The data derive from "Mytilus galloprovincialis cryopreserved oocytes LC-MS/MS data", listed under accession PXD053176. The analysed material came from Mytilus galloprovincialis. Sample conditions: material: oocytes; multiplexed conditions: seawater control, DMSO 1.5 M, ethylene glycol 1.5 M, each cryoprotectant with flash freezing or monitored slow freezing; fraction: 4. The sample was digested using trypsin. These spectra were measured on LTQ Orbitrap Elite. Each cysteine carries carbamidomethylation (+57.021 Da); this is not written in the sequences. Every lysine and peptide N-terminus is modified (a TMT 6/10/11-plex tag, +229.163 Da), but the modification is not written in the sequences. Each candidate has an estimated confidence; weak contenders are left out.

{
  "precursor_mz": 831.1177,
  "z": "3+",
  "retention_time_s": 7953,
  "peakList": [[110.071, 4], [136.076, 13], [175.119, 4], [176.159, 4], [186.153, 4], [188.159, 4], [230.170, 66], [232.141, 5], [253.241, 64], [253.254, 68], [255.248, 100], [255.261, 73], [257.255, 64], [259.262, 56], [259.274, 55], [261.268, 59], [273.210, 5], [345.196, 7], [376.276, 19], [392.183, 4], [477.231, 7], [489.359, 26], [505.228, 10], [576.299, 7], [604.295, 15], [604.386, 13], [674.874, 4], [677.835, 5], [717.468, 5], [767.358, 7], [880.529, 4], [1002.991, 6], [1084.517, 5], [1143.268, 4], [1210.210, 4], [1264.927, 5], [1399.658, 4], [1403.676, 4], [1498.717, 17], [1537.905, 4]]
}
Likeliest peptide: DCVYKDDSGLYIDLK (firm)
PTMs: only the fixed ones; Monoisotopic mass: 2490.3285 Da; Precursor error: +1.1 ppm; Backbone bonds with an ion: 11 of 14; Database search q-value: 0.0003; Taxon: Mytilus galloprovincialis
Marked peaks: 376.28 [y1], 489.36 [y2], 604.39 [y3], 717.47 [y4], 880.53 [y5], 345.20 [b1], 505.23 [b2], 604.30 [b3], 767.36 [b4], 677.84 [b7^2], 1498.72 [b9], 477.23 [a2], 576.30 [a3], 136.08 [immonium Y], 230.17 [tag ion]